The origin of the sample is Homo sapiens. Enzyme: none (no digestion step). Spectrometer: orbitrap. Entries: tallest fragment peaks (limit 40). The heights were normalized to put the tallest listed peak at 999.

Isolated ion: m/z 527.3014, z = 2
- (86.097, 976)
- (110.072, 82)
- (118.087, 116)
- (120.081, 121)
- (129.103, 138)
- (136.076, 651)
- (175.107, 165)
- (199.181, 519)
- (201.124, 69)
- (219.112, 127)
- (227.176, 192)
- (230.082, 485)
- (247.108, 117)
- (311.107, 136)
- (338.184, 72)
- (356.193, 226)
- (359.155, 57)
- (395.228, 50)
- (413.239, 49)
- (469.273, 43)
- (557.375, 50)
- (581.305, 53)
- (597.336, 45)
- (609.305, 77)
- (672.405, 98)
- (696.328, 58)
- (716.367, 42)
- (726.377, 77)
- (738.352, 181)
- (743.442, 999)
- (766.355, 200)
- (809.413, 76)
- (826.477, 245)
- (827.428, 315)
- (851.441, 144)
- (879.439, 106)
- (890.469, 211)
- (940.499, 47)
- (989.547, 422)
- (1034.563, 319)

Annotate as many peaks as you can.
L/I immonium	86.097
H immonium	110.072
a2	199.181
y2-H2O	201.124
b2	227.176
y3-H2O	338.184
y3	356.193
int TEQ	359.155
y4	469.273
y5	597.336
y6	726.377
y7-H2O	809.413
y7	827.428
y8	940.499

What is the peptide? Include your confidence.
LLTEQIHSL
Estimated confidence: 99%
Lower-ranked matches: none
Probable second peptide in the scan: YM(ox)ADRLLGV [z=2] - y1 118.087, y2 175.107, b2 311.107, y5 557.375, y6 672.405, y7 743.442, b6 766.355, b7 879.439